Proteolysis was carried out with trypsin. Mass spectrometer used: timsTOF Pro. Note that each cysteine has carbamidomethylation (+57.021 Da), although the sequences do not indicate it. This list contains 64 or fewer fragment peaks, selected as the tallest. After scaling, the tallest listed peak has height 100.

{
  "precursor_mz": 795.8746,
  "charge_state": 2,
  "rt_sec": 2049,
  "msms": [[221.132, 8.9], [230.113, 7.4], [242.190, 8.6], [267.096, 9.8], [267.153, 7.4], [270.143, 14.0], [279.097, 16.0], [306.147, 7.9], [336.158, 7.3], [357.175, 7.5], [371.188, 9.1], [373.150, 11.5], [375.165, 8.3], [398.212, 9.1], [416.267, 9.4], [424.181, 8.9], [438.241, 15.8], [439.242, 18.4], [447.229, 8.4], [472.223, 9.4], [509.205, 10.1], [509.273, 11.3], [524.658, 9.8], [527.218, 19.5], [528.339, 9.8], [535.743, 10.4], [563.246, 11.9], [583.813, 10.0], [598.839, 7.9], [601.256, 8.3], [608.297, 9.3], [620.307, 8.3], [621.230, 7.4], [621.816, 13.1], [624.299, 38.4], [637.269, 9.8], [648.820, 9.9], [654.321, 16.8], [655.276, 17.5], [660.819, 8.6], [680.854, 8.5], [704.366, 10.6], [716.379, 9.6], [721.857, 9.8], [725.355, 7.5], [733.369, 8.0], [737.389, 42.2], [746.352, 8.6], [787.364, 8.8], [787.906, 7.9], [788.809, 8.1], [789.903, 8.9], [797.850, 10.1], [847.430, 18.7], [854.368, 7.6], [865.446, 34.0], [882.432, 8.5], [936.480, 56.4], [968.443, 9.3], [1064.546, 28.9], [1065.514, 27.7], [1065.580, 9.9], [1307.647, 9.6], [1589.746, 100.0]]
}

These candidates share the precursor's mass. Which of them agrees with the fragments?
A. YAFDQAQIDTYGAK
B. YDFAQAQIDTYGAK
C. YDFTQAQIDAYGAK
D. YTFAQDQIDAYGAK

Selected: C, YDFTQAQIDAYGAK. b and y ions with a match: 2 for A, 3 for B, 11 for C and 6 for D.

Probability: 0.99
Peak labels: b(2) = 279.097 | y(4) = 438.241 | b(4)-H2O = 509.205 | y(5) = 509.273 | b(4) = 527.218 | y(6) = 624.299 | b(5)-H2O = 637.269 | b(5) = 655.276 | y(7) = 737.389 | prec-NH3++ = 787.364 | y(8)-H2O = 847.430 | b(7) = 854.368 | y(8) = 865.446 | y(9) = 936.480 | y(10) = 1064.546